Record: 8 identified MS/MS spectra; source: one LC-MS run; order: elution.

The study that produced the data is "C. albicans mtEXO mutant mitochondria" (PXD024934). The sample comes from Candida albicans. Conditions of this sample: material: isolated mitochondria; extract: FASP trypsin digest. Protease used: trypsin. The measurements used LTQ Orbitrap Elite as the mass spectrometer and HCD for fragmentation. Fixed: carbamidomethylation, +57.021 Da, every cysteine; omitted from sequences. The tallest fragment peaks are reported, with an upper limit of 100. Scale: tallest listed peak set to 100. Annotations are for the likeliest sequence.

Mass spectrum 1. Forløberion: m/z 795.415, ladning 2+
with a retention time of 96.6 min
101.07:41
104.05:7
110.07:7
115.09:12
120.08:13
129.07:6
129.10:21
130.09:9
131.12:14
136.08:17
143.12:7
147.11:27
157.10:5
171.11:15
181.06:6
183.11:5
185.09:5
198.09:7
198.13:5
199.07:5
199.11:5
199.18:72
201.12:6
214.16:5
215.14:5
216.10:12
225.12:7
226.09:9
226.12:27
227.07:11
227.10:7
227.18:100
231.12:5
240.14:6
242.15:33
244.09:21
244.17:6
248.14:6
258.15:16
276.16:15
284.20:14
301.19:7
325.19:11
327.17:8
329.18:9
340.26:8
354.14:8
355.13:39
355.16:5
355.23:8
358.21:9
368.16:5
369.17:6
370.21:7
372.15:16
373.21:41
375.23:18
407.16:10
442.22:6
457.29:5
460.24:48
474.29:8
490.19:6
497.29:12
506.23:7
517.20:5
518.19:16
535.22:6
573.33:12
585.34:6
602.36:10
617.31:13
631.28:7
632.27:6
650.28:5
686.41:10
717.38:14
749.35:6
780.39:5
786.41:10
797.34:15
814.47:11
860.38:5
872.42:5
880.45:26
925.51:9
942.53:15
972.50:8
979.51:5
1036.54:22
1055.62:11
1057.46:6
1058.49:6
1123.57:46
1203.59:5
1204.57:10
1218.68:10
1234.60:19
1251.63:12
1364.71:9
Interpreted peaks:
- a1, 101.07
- y1-H2O, 129.10
- y1-NH3, 130.09
- immonium Y, 136.08
- y1, 147.11
- a2, 216.10
- b2-H2O, 226.09
- b2-NH3, 227.07
- b2, 244.09
- y2-H2O, 258.15
- y2, 276.16
- b3-H2O, 354.14
- b3-NH3, 355.13
- int QLI, 355.23
- int LQQ, 370.21
- b3, 372.15
- y3, 373.21
- int DQY, 407.16
- y4, 460.24
- b4-H2O, 517.20
- b4-NH3, 518.19
- b4, 535.22
- y5, 573.33
- b5-NH3, 631.28
- y6, 686.41
- prec-H2O++, 786.41
- y7, 814.47
- y8-NH3, 925.51
- y8, 942.53
- y9, 1055.62
- y10, 1218.68
Suggested sequence: QDQYLQQLISPEK, high, 99%
Elemental formula: C70H112N18O24
Monoisotopic mass: 1588.8097 Da
Protein match: Methylenetetrahydrofolate dehydrogenase [NAD(+)] (CAALFM_C404720WA, A0A1D8PM44)
Probable co-eluting peptide: LLIQSGVYDQVVEK [z=2] - b2 227.18, b3 340.26, y3 375.23, y4 474.29, y6 717.38, y7 880.45, y9 1036.54, y10 1123.57, y11 1251.63, y12 1364.71

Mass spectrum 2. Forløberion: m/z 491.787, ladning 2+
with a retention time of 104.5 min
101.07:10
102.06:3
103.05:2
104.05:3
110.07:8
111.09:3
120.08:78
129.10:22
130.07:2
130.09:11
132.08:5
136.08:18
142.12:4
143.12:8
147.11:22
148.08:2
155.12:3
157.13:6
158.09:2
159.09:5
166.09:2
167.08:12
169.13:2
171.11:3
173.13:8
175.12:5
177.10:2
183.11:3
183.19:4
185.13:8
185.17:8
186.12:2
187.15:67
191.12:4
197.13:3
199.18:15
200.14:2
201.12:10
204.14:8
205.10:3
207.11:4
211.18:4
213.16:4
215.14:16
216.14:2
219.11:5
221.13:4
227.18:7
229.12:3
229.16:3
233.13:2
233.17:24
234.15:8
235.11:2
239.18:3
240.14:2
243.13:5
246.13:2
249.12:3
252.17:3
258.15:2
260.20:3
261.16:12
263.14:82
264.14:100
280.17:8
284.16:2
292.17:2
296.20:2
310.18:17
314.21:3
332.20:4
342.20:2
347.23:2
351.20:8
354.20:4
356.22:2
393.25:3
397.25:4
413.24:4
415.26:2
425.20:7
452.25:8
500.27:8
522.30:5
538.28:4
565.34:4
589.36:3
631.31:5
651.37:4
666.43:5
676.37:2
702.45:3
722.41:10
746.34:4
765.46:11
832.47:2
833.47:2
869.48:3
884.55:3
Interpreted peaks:
- immonium F, 120.08
- y1-H2O, 129.10
- y1-NH3, 130.09
- immonium Y, 136.08
- y1, 147.11
- a2, 233.17
- b2, 261.16
- y2-H2O, 292.17
- y2, 310.18
- b3, 332.20
- int LID, 342.20
- int ALID, 413.24
- y4, 538.28
- y5, 651.37
- y6, 722.41
- y7, 869.48
Suggested sequence: LFALIDYK, high, 99%
Elemental formula: C49H75N9O12
Monoisotopic mass: 981.5535 Da
Protein match: Mdl2p (MDL2, A0A1D8PQ34)

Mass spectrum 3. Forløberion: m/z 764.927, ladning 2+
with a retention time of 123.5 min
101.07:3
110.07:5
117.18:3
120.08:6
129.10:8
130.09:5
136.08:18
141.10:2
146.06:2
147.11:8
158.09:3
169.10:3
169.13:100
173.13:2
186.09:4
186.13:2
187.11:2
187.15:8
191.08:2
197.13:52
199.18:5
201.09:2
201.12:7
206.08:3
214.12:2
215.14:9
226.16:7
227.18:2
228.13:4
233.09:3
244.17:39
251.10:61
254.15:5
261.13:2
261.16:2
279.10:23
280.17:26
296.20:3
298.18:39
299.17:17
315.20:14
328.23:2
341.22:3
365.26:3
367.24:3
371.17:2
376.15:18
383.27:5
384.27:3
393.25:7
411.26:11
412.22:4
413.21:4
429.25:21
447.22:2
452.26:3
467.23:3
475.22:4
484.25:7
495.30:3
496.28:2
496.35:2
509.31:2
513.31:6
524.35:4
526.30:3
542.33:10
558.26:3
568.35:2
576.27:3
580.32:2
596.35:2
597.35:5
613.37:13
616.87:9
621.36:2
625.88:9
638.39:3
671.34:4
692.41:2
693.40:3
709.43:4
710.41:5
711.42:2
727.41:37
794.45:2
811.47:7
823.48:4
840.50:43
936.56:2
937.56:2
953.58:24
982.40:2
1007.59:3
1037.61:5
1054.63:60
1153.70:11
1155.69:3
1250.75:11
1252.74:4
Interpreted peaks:
- y1-H2O, 129.10
- y1-NH3, 130.09
- immonium Y, 136.08
- int AP-CO, 141.10
- y1, 147.11
- int NA-CO, 158.09
- int AP, 169.10
- int PV-CO, 169.13
- int VT-CO, 173.13
- int NA, 186.09
- int TL-CO, 187.15
- int PV, 197.13
- int LL-CO, 199.18
- int VT, 201.12
- int TL, 215.14
- y2-H2O, 226.16
- int LL, 227.18
- int LN, 228.13
- y2, 244.17
- a2, 251.10
- int YP, 261.13
- b2, 279.10
- y3-NH3, 298.18
- int LNA, 299.17
- y3, 315.20
- int TLL, 328.23
- int LLN, 341.22
- b3, 376.15
- int PVTL, 411.26
- y4-NH3, 412.22
- int NAIN, 413.21
- y4, 429.25
- a4, 447.22
- b4, 475.22
- int PVTLL, 524.35
- y5, 542.33
- b5-H2O, 558.26
- y11-H2O++, 568.35
- b5, 576.27
- y6-NH3, 596.35
- y6, 613.37
- y12-H2O++, 616.87
- y12++, 625.88
- int PVTLLN, 638.39
- b6-H2O, 671.34
- y7, 727.41
- y8-NH3, 823.48
- y8, 840.50
- y9-NH3, 936.56
- y9-NH3 isotope, 937.56
- y9, 953.58
- y10-NH3, 1037.61
- y10, 1054.63
- y11, 1153.70
- y12, 1250.75
Suggested sequence: DYPVTLLNAINAPK, high, 99%
Elemental formula: C70H113N17O21
Monoisotopic mass: 1527.8297 Da
Protein match: 2,4-dienoyl-CoA reductase [(3E)-enoyl-CoA-producing] (CAALFM_C102270CA, A0A1D8PCP4)

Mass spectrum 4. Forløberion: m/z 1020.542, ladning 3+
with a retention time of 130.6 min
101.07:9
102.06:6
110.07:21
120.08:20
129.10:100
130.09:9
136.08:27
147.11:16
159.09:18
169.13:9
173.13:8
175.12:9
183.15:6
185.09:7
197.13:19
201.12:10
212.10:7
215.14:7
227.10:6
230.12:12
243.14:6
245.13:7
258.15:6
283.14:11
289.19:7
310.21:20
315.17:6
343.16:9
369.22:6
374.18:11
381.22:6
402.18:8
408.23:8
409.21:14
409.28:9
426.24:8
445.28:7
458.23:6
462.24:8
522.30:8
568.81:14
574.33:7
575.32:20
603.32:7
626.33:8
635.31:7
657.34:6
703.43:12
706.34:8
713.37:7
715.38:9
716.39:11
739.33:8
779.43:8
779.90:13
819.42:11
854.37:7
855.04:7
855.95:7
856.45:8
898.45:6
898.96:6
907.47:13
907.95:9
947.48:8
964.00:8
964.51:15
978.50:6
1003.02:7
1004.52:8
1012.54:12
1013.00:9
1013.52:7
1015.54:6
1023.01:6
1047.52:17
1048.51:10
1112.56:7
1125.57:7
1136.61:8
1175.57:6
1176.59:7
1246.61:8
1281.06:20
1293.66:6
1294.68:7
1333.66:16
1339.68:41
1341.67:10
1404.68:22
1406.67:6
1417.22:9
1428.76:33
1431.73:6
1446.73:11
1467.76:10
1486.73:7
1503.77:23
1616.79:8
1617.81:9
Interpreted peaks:
- immonium Q, 101.07
- immonium E, 102.06
- y1-H2O, 129.10
- y1-NH3, 130.09
- immonium Y, 136.08
- y1, 147.11
- y2-H2O, 258.15
- y4-NH3, 458.23
- y5, 603.32
- b5, 635.31
- y12-H2O++, 657.34
- b6, 706.34
- y6, 716.39
- b7, 819.42
- b15-H2O++, 855.95
- b15-NH3++, 856.45
- b8, 947.48
- y23++, 1294.68
- y13, 1428.76
- b13-NH3, 1486.73
- b13, 1503.77
Suggested sequence: KVDEYALQLENSLKPASCLAILQQAEK, fairly high, 90%
Elemental formula: C134H223N35O44S
Monoisotopic mass: 3058.6009 Da
Protein match: Alpha-1,2-mannosyltransferase MNN26 (MNN26, Q59R28)

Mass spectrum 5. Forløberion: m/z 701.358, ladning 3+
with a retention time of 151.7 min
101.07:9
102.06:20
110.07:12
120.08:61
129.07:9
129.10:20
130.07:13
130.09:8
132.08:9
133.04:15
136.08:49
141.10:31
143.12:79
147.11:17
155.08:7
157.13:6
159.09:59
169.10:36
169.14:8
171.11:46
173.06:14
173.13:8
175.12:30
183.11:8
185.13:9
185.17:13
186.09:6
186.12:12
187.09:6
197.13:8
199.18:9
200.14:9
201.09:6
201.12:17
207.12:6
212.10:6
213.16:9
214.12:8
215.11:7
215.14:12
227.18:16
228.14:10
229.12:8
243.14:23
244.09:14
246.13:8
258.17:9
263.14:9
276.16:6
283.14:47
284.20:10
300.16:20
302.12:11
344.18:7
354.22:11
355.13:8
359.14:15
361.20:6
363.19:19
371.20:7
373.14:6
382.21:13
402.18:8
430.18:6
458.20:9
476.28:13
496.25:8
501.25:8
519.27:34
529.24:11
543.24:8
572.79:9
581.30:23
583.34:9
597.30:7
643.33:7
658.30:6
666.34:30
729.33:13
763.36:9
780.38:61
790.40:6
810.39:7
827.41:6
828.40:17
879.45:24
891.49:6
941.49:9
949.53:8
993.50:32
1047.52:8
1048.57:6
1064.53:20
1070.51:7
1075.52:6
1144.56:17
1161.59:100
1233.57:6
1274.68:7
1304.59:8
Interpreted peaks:
- int AG-CO, 101.07
- immonium E, 102.06
- immonium F, 120.08
- int AG, 129.07
- int PA-CO, 141.10
- a2, 143.12
- immonium W, 159.09
- int PA, 169.10
- b2, 171.11
- int GD, 173.06
- y1, 175.12
- int VI-CO, 185.17
- int AN, 186.09
- int NV-CO, 186.12
- int EA, 201.09
- int VI, 213.16
- int NV, 214.12
- int LE-CO, 215.14
- int LE, 243.14
- int AGD, 244.09
- int PAN, 283.14
- b3, 300.16
- int DW, 302.12
- y2-NH3, 344.18
- int GDW, 359.14
- y2, 361.20
- int EAGD, 373.14
- int PANV, 382.21
- int AGDW, 430.18
- y4, 519.27
- b6, 543.24
- y10-NH3++, 572.79
- y10++, 581.30
- y5, 666.34
- b7, 729.33
- y6-NH3, 763.36
- y6, 780.38
- b8-H2O, 810.39
- b8, 828.40
- y7, 879.45
- b9, 941.49
- y8, 993.50
- y9-NH3, 1047.52
- y9, 1064.53
- y10-NH3, 1144.56
- y10, 1161.59
- y11, 1274.68
Suggested sequence: GLEAGDWVIPANVNFGTWR, high, 99%
Elemental formula: C97H140N26O27
Monoisotopic mass: 2101.0381 Da
Protein match: enoyl-[acyl-carrier-protein] reductase (ETR1, A0A1D8PIW1)

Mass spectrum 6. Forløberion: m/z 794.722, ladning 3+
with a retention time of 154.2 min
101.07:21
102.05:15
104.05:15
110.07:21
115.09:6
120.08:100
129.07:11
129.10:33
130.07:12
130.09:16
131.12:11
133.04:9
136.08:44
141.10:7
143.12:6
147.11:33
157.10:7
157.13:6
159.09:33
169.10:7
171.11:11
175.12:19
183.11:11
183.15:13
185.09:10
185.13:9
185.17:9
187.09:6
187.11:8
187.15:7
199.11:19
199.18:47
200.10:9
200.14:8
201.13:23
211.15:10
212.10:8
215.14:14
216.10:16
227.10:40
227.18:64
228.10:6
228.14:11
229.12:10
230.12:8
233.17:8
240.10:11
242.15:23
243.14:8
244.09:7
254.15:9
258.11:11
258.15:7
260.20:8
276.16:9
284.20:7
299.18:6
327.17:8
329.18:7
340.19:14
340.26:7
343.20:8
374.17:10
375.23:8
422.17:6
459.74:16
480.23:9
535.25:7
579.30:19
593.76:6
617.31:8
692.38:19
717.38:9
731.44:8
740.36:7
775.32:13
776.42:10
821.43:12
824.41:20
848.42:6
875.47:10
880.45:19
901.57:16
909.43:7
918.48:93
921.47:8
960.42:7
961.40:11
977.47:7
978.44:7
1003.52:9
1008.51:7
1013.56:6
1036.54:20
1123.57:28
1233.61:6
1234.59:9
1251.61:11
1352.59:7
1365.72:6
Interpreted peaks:
- a1, 101.07
- immonium E, 102.05
- immonium M, 104.05
- immonium H, 110.07
- immonium F, 120.08
- immonium W, 159.09
- y1, 175.12
- a2, 230.12
- b2-H2O, 240.10
- b2, 258.11
- int IPE, 340.19
- int PEF, 374.17
- y8++, 459.74
- y4, 480.23
- int WPHN, 535.25
- y5, 579.30
- b9-H2O++, 593.76
- y6, 692.38
- b6-NH3, 775.32
- y7, 821.43
- y8, 918.48
- y15++, 921.47
- b7-H2O, 960.42
- b7-NH3, 961.40
- y9-H2O, 1013.56
Suggested sequence: QEWPHNWPEFIPEIVMSSR, fairly high, 90%
Elemental formula: C110H156N28O30S
Monoisotopic mass: 2381.1263 Da
Protein match: Exportin (CRM1, A0A1D8PRR9)

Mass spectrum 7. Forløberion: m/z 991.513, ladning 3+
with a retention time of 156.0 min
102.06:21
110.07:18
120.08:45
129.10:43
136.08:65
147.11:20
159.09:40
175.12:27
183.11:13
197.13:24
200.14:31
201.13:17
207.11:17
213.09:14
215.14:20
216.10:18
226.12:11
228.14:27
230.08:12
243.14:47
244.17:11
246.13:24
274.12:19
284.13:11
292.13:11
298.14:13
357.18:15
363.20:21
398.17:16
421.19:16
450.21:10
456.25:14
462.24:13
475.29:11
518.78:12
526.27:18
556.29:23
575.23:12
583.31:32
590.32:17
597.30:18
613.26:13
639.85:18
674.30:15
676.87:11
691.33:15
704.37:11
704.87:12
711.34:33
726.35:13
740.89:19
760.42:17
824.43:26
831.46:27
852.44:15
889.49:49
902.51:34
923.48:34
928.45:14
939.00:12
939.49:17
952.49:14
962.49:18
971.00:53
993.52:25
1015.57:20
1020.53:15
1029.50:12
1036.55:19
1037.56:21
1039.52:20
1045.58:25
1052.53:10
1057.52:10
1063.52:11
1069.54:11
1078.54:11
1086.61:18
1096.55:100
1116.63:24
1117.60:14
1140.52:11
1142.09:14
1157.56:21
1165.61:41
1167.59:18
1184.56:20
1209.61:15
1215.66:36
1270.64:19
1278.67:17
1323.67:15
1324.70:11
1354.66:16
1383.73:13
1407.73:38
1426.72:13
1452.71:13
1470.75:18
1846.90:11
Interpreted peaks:
- immonium E, 102.06
- y1-H2O, 129.10
- immonium Y, 136.08
- y1, 147.11
- immonium W, 159.09
- a2, 207.11
- b3-H2O, 274.12
- int PDA, 284.13
- b3, 292.13
- int NIE, 357.18
- int PDAN, 398.17
- int NVLE, 456.25
- y4, 475.29
- b5-NH3, 575.23
- y5, 590.32
- int PDANTN, 613.26
- b6-NH3, 674.30
- b6, 691.33
- y7, 760.42
- y8, 831.46
- y9, 902.51
- y19-NH3++, 962.49
- y19++, 971.00
- y10, 1015.57
- y20++, 1020.53
- y11, 1086.61
- y12, 1215.66
Suggested sequence: AYGWNVLEVPDANTNIEAIAAAVDEAKK, fairly high, 90%
Elemental formula: C132H206N34O44
Monoisotopic mass: 2971.4927 Da

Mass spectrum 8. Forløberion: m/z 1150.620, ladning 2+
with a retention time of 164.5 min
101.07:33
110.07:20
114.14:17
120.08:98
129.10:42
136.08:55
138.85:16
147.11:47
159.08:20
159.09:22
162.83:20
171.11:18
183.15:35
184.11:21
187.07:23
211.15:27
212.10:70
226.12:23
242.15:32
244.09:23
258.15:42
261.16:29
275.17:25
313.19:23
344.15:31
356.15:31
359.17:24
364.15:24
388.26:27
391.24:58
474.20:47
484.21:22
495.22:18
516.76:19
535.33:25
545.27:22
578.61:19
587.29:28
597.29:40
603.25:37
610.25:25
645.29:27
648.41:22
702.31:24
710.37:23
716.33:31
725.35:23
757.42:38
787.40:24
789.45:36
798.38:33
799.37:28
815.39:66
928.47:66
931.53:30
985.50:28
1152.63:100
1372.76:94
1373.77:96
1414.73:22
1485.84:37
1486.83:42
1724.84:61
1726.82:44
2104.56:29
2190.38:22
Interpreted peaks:
- immonium Q, 101.07
- immonium F, 120.08
- y1-H2O, 129.10
- y1, 147.11
- a2, 183.15
- b2, 211.15
- y2-NH3, 258.15
- y2, 275.17
- int DEV, 344.15
- int PEE, 356.15
- int PNF, 359.17
- y3, 388.26
- int PNFD, 474.20
- int PEEQ, 484.21
- y4, 535.33
- b5, 587.29
- int PNFDE, 603.25
- y5, 648.41
- int PNFDEV, 702.31
- b6, 716.33
- int PEEQIQ, 725.35
- b7-NH3, 798.38
- y11, 1372.76
- y11 isotope, 1373.77
- y12, 1485.84
Suggested sequence: LPNFDEVLPEEQIQLFIQK, high, 99%
Elemental formula: C107H166N24O32
Monoisotopic mass: 2299.2100 Da
Protein match: Serine/threonine-protein phosphatase 2A 56 kDa regulatory subunit (RTS1, Q59Q44)